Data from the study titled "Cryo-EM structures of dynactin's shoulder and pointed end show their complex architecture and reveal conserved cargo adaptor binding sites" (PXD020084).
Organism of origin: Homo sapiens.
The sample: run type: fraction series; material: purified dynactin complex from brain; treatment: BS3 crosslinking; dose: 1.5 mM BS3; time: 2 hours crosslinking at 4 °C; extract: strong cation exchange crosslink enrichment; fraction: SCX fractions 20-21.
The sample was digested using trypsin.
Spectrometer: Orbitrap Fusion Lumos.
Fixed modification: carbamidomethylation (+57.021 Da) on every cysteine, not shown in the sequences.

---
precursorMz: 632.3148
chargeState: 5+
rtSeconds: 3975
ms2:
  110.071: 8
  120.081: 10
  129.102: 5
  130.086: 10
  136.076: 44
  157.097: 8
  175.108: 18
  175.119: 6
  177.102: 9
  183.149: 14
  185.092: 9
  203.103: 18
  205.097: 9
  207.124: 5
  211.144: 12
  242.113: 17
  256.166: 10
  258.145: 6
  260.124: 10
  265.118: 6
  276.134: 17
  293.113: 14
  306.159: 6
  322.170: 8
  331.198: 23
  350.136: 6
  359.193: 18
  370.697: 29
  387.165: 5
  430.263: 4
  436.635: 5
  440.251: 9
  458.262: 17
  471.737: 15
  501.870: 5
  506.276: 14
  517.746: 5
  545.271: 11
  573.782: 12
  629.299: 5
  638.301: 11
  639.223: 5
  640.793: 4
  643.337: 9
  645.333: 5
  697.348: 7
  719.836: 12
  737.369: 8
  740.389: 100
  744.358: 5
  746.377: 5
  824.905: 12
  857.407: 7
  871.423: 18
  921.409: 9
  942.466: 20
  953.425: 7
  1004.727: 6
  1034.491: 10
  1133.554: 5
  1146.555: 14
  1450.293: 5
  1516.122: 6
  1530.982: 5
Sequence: TTGVVLDSGDGVTHAVPIYEGFAMPHSIMR
Probability correct: 0.99
Modified residues: none
Molecular formula: C139H217N37O43S2
Monoisotopic mass: 3156.5372 Da
Intensity explained: 83%
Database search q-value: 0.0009
Observed mass: 3156.538 Da
Fragment assignments: {"175.119": "y1", "306.159": "y2", "506.276": "y4", "643.337": "y5", "322.170": "y5^2", "740.389": "y6", "370.697": "y6^2", "871.423": "y7", "942.466": "y8", "471.737": "y8^2", "545.271": "y9^2", "1146.555": "y10", "573.782": "y10^2", "638.301": "y11^2", "719.836": "y12^2", "824.905": "y14^2", "203.103": "b2", "260.124": "b3", "359.193": "b4", "458.262": "b5", "629.299": "y11-18^2", "185.092": "b2-18", "242.113": "b3-18", "440.251": "b5-18", "746.377": "b16-18^2", "175.108": "a2", "331.198": "a4", "430.263": "a5", "129.102": "internal GV-28", "157.097": "internal GV", "177.102": "internal GF-28", "183.149": "internal PI-28", "205.097": "internal GF", "211.144": "internal PI", "256.166": "internal GVV", "258.145": "internal TGV", "265.118": "internal YE-28", "276.134": "internal GFA", "293.113": "internal YE", "350.136": "internal YEG", "110.071": "Imm-H", "120.081": "Imm-F", "136.076": "Imm-Y"}